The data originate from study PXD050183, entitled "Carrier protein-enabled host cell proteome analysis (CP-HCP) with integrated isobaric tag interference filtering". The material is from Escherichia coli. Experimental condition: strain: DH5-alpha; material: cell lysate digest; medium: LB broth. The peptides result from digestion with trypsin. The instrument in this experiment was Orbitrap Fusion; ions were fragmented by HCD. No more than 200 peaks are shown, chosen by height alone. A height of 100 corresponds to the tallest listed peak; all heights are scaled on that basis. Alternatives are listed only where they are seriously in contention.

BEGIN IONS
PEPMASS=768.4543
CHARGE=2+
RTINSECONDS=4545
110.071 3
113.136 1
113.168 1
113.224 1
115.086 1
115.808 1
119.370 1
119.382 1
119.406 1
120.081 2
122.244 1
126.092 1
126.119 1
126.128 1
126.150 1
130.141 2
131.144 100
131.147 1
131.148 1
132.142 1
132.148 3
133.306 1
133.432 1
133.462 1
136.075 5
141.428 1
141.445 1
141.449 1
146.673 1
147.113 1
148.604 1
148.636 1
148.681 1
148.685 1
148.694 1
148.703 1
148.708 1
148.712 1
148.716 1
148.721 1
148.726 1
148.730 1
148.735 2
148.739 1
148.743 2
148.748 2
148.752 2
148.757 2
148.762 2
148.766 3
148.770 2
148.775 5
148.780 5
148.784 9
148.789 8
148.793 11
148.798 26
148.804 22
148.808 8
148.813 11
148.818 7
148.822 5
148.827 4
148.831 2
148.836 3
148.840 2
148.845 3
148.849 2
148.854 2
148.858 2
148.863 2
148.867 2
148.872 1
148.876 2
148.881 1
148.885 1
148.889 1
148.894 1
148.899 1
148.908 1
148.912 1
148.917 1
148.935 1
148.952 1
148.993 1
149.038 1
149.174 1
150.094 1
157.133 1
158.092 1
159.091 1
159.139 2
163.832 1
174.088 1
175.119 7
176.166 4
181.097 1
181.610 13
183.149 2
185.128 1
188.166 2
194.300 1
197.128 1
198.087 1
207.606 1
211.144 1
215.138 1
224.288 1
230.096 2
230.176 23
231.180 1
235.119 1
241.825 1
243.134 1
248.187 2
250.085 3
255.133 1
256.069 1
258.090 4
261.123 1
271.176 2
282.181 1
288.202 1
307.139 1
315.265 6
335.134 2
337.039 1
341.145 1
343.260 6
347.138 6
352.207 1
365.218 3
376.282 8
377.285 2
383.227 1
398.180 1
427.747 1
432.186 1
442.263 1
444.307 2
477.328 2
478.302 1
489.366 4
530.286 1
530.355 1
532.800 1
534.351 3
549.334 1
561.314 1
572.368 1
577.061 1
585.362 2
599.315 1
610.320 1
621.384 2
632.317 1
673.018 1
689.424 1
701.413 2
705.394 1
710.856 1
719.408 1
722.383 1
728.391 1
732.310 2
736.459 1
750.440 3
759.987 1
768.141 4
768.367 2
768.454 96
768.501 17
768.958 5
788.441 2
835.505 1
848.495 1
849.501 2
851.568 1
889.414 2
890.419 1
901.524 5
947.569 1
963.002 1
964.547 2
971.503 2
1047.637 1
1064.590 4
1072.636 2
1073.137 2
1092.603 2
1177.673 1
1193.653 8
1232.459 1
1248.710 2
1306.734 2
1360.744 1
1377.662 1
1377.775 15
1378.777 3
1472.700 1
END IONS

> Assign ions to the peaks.
- 126.119: reporter ion
- 126.128: reporter ion
- 130.141: reporter ion
- 131.144: reporter ion
- 131.147: reporter ion
- 131.148: reporter ion
- 136.075: imm Y
- 158.092: y1-NH3
- 175.119: y1
- 271.176: y2-NH3
- 288.202: y2
- 315.265: a1
- 343.260: b1
- 444.307: b2
- 572.368: b3
- 701.413: b4
- 768.454: p^2
- 768.958: p^2 iso1
- 788.441: b5
- 835.505: y7
- 901.524: b6
- 964.547: y8
- 1064.590: b7
- 1092.603: y9
- 1177.673: b8
- 1193.653: y10
- 1248.710: b9

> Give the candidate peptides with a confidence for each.
(tmt)-ITQESLYLALR (99%)

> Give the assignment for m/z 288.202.
Ion y2 is the peak at m/z 288.202: the last 2 residues (LR), charge 1+.